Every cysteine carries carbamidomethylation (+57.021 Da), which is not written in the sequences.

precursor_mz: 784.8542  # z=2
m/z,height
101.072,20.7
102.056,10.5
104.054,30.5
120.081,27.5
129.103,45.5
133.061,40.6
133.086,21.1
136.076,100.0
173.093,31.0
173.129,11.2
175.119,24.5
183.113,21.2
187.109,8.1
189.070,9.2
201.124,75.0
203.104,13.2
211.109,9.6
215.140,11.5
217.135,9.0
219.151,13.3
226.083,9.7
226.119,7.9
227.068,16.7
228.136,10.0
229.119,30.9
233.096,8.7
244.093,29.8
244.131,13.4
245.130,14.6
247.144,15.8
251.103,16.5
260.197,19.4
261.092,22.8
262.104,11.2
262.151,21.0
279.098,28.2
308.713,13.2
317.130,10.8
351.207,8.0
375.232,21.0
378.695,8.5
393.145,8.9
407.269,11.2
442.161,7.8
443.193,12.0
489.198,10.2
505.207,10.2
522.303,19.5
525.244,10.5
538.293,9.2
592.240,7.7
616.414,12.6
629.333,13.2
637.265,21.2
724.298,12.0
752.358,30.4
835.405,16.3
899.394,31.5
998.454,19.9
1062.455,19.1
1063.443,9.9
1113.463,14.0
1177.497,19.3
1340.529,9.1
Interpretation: GMMGQIVQSPFMEN
Probability correct: 0.65
Alternatives: n/a
Peak assignments:
133.061  y1
262.104  y2
393.145  y3
637.265  y5
724.298  y6
189.070  b2
244.093  y2-H2O
101.072  immonium Q
102.056  immonium E
104.054  immonium M
120.081  immonium F

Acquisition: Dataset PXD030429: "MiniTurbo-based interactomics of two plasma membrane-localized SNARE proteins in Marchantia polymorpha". Organism(s): Marchantia polymorpha. Proteolysis was carried out with trypsin. Fragment spectra were generated by HCD and measured on Q Exactive.